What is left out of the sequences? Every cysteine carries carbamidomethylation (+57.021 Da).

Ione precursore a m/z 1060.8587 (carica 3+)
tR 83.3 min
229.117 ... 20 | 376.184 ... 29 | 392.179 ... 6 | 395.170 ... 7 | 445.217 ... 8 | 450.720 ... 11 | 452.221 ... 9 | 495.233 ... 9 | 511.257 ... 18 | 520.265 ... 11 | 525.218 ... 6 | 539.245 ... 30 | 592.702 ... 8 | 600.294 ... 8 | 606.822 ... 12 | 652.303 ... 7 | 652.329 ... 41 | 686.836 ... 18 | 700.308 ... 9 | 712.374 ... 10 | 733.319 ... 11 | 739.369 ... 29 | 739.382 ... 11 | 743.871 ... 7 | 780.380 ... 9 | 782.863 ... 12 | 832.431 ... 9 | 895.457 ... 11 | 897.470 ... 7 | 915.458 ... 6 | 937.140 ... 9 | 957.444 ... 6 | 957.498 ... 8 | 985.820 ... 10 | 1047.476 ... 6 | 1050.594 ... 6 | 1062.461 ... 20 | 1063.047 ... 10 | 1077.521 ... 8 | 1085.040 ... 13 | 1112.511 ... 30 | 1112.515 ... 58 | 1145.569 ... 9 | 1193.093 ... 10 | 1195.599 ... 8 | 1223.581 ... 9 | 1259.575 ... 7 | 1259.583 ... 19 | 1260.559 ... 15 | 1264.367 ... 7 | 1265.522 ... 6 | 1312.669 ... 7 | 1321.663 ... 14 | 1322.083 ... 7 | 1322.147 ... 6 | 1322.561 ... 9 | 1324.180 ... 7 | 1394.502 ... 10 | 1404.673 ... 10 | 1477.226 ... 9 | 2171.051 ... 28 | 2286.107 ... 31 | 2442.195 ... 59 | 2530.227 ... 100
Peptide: DIFYLSGVDQEESVLLLFPDAPYEHQR (0.99)
Calculated monoisotopic mass: 3179.5451 Da | Precursor error: +2.9 ppm | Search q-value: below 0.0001 | Neutral mass: 3179.554 Da | Order taken from the database: D1-I2, Q10-E11, E12-L16, P19-D20, A21-R27
Identified fragments: 229.117 b2, 376.184 b3, 395.170 int(EHQ), 450.720 y7(2+), 511.257 a4, 539.245 b4, 652.329 b5, 686.836 y11(2+), 739.369 b6, 895.457 b8, 957.498 y16(2+), 1077.521 y18-NH3(2+), 1112.511 y9, 1193.093 y20(2+), 1259.583 y10, 1312.669 y23-H2O(2+), 1321.663 y23(2+), 2171.051 y18, 2286.107 y19, 2442.195 y21

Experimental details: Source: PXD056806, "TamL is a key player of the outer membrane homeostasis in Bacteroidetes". Sample source (organism): Flavobacterium johnsoniae. The sample: medium: CYE medium. Cleavage enzyme: trypsin. The mass spectrometer used for acquisition was timsTOF Pro.